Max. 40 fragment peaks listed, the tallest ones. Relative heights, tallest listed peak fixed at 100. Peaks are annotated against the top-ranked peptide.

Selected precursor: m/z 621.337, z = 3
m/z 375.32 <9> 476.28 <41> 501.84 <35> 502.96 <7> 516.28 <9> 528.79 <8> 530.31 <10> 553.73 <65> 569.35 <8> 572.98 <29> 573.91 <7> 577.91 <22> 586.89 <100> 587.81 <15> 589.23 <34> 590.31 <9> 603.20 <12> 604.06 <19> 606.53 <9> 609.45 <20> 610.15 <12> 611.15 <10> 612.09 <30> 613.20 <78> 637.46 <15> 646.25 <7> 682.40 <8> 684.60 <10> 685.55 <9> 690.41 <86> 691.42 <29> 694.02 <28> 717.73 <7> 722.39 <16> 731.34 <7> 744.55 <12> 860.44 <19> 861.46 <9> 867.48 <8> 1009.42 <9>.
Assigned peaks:
ion	m/z
y3	375.32
y4	476.28
y5	589.23
y6	690.41
y8	860.44
y18++	867.48
b5	516.28
b11++	501.84
b12++	530.31
b13++	586.89
b14++	637.46
b15++	694.02
b16++	744.55
b13-H2O++	577.91
y5 13C	590.31
y6 13C	691.42
y8 13C	861.46
Match: KKDSGIGGGSDGITITSIR
Est. probability: 90%
Molecular formula: C77H136N24O29
Intensity explained: 54%
Observed mass: 1860.989 Da

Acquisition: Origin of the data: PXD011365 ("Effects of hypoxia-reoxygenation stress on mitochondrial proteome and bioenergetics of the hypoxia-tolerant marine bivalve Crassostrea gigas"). Sample organism: Magallana gigas. Sample conditions: material: gill mitochondria; extract: phosphoprotein-enriched mitochondrial proteins. Proteins were digested with trypsin. Fragment tolerance: 0.5 m/z.